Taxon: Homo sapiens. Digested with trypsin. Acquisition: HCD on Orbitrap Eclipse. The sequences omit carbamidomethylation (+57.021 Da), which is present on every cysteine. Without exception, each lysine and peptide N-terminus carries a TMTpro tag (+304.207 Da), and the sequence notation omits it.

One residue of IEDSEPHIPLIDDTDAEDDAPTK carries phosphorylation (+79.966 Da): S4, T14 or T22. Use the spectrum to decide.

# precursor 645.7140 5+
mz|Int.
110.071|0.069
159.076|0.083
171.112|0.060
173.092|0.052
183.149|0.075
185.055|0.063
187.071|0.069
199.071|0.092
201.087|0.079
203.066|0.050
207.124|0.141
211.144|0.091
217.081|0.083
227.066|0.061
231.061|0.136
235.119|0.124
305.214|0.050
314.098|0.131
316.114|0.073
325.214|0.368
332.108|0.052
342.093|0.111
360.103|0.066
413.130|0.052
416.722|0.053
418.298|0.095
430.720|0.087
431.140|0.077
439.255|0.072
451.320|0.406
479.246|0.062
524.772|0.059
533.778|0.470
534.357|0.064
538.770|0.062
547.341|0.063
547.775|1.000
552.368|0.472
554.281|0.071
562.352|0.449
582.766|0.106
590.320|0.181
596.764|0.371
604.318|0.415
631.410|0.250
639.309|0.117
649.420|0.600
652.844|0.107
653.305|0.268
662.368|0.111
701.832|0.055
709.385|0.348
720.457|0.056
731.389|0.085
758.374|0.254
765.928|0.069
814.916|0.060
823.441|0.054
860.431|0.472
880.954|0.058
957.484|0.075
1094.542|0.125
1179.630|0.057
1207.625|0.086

The ions b7(2+) at 596.764, b8(2+) at 653.305 and b10(2+) at 758.374 fit S4 and not T14. The signal assigned to y2 at 552.368, b7(2+) at 596.764 and y3 at 649.420 is compatible with S4 and not with T22. The site is S4, and the peptide is written IEDS(+79.97)EPHIPLIDDTDAEDDAPTK.

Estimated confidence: confident
Fragment ions: 110.071: H immonium, 159.076: internal DA-CO, 173.092: internal AE-CO, 183.149: internal IP-CO, 187.071: internal DA, 199.071: internal DT-H2O, 201.087: internal AE, 203.066: internal DD-CO, 207.124: internal PH-CO, 211.144: internal IP, 217.081: internal DT, 231.061: internal DD, 235.119: internal PH, 305.214: intact tag, 314.098: internal DDT-H2O, 316.114: internal DAE, 325.214: y3(2+), 332.108: internal DDT, 342.093: internal EDD-H2O, 360.103: internal EDD, 418.298: b1, 431.140: internal DAED, 439.255: internal PLID, 451.320: y1, 534.357: y2-H2O, 547.341: b2, 547.775: b7-H3PO4(2+), 552.368: y2, 554.281: internal PLIDD, 596.764: b7(2+), 604.318: b8-H3PO4(2+), 631.410: y3-H2O, 649.420: y3, 652.844: b9-H3PO4(2+), 653.305: b8(2+), 662.368: b3, 701.832: b9(2+), 709.385: b10-H3PO4(2+), 720.457: y4, 731.389: b4-H3PO4, 758.374: b10(2+), 765.928: b11-H3PO4(2+), 814.916: b11(2+), 823.441: b12-H3PO4(2+), 860.431: b5-H3PO4, 880.954: b13-H3PO4(2+), 957.484: b6-H3PO4, 1094.542: b7-H3PO4, 1207.625: b8-H3PO4